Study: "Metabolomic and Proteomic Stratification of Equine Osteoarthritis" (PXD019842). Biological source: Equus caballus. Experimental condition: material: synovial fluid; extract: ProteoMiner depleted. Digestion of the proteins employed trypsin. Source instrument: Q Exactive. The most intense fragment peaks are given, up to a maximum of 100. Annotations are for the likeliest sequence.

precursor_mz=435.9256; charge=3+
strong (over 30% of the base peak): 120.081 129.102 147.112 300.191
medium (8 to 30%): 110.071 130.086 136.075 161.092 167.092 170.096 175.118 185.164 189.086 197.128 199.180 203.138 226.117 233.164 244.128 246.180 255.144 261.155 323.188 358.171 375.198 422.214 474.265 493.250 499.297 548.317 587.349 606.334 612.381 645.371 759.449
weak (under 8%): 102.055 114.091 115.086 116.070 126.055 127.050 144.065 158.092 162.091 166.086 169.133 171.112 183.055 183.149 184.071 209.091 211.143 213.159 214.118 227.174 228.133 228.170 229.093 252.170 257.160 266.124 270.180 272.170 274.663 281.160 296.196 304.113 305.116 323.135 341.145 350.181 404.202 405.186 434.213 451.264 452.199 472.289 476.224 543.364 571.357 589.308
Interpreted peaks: {"110.071": "immonium H", "129.102": "y1-18", "130.086": "y1-17", "147.112": "y1", "228.133": "b2", "244.128": "y2-17", "261.155": "y2", "358.171": "y3-17", "375.198": "y3", "404.202": "b3-18", "405.186": "b3-17", "422.214": "b3", "474.265": "y4", "476.224": "b4-17", "493.250": "b4", "587.349": "y5", "589.308": "b5-17", "606.334": "b5"}
Call: NLH(cam)ALILVNNK
Reliability: 75%
Competing matches: (cam)-NLHALILVNNK (15%)
Protein match: Decorin (DCN, O46542); Position in protein: 107-117